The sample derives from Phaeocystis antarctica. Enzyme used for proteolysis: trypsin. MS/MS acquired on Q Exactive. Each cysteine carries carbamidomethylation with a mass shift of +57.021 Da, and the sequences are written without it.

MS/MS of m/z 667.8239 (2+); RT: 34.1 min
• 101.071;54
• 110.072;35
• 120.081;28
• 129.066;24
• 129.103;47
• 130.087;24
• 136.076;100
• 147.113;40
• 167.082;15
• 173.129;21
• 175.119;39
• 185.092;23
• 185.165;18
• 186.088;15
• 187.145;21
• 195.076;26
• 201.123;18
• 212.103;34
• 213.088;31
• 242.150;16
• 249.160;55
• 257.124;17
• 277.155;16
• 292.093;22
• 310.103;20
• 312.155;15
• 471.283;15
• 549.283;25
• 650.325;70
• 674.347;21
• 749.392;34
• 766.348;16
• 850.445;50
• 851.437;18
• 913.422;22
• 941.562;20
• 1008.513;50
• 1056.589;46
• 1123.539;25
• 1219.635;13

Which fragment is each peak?
175.119 → y1
195.076 → b2-NH3
212.103 → b2
310.103 → b3-NH3
549.283 → y4
650.325 → y5
749.392 → y6
850.445 → y7
1008.513 → y9
1123.539 → y10

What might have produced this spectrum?
NPDGTTVTSTWR 0.99

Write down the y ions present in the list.
y1, y4, y5, y6, y7, y9 and y10.

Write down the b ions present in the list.
b2.

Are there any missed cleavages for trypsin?
No missed sites.

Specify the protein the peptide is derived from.
Uncharacterized protein (PANT1444_LOCUS7, A0A7S0DW18), residues 133 to 144.